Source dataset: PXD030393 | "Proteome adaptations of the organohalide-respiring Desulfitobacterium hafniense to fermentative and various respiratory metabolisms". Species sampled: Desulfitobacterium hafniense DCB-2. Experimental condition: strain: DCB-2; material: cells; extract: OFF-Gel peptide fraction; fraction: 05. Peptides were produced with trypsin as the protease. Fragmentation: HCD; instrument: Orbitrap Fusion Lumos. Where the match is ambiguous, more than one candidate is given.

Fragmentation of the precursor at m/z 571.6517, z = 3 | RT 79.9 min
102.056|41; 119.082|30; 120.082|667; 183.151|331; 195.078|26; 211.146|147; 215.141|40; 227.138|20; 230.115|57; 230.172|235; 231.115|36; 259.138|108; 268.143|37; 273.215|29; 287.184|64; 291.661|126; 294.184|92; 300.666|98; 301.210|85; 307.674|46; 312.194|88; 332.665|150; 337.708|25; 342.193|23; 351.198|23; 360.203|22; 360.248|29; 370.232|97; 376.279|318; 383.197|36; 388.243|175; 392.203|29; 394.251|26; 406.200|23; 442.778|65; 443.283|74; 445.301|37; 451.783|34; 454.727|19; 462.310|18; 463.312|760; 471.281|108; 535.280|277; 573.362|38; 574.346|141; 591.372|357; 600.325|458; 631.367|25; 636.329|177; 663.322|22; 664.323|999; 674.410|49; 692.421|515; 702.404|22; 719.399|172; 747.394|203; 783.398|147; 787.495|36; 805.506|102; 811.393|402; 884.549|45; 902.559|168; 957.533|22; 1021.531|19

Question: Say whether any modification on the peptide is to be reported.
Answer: Yes. Modification(s): a TMT 6/10/11-plex tag on the N-terminus, oxidation on M3 and a TMT 6/10/11-plex tag on K11.

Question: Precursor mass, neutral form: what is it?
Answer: Using (m/z − 1.00728) × 3, the mass is 1711.933 Da.

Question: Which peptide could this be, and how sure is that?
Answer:
1. [+229.1629]-ASM[+15.9949]EFPLTQSK[+229.1629], secure, 99%

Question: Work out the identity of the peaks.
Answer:
- b4, 664.323
- y2, 463.312
- imm F, 120.082
- y4, 692.421
- b4-CH4SO, 600.325
- b5, 811.393
- y3, 591.372
- int PL-CO, 183.151
- y1, 376.279
- b3, 535.280
- tag ion, 230.172
- b5-CH4SO, 747.394
- a4, 636.329
- b2, 388.243
- y6, 902.559
- a5, 783.398
- int PL, 211.146
- y3-NH3, 574.346
- b3-CH4SO, 471.281
- y5, 805.506
- b2-H2O, 370.232
- int PLT-H2O, 294.184
- int PLT, 312.194
- b1, 301.210
- y6-H2O(2+), 442.778
- y3-H2O(2+), 287.184
- int TQ, 230.115
- y4-H2O, 674.410
- y6-H2O, 884.549
- imm E, 102.056
- int LT, 215.141
- y3-H2O, 573.362
- y2-H2O, 445.301
- y5-H2O, 787.495
- y6(2+), 451.783
- a2, 360.248
- a1, 273.215
- y5-H2O(2+), 394.251
- y4-H2O(2+), 337.708
- b7-CH4SO, 957.533
- b7, 1021.531

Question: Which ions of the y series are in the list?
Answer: y1, y2, y3, y4, y5 and y6.

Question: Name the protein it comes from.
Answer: Urocanate reductase (Dhaf_4309, B8FUP4), residues 399 to 409.

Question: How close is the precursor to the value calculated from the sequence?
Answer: From the calculated m/z, 571.6480, an error of +6.5 ppm follows.